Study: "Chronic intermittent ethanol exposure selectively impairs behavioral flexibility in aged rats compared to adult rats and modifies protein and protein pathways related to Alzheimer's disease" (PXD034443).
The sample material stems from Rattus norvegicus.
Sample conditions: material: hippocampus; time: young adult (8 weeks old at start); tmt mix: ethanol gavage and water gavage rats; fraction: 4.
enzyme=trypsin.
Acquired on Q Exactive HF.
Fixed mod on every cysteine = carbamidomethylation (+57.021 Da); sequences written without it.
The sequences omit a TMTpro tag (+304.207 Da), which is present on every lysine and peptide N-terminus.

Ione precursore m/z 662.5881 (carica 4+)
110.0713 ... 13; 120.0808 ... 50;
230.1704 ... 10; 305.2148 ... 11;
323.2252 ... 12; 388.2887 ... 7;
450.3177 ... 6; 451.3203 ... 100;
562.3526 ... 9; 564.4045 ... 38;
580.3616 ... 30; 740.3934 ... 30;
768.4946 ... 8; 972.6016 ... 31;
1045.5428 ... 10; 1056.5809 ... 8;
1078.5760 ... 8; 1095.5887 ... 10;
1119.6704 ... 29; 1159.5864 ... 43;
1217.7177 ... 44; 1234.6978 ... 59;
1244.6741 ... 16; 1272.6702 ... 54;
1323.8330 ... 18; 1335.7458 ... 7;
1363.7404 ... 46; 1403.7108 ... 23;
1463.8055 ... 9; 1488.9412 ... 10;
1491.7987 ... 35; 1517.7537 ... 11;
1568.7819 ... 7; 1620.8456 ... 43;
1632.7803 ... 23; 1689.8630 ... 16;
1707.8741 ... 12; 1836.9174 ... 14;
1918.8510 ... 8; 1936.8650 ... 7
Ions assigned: {"451.3203": "y1", "564.4045": "y2", "768.4946": "y4", "1045.5428": "b7", "1159.5864": "b8", "1272.6702": "b9", "1403.7108": "b10", "1517.7537": "b11", "1632.7803": "b12", "1936.8650": "b15", "1095.5887": "b8-CH4SO", "1568.7819": "b12-CH4SO", "1918.8510": "b15-H2O", "1244.6741": "a9", "110.0713": "H immonium", "120.0808": "F immonium", "305.2148": "tag ion"}
Best hit: GAM[+15.9949]VTHQNIMNDCSGFIK 0.99
Mods: oxidation on M3 | Chemical formula: C100[13C]14H185N27[15N]4O34S3 | Mass error: +0.7 ppm | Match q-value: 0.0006 | Protein: Long-chain-fatty-acid--CoA ligase 1 (Acsl1, P18163) | Neutral mass: 2646.323 Da | Residues the ladder does not order: G1-Q7, C13-S14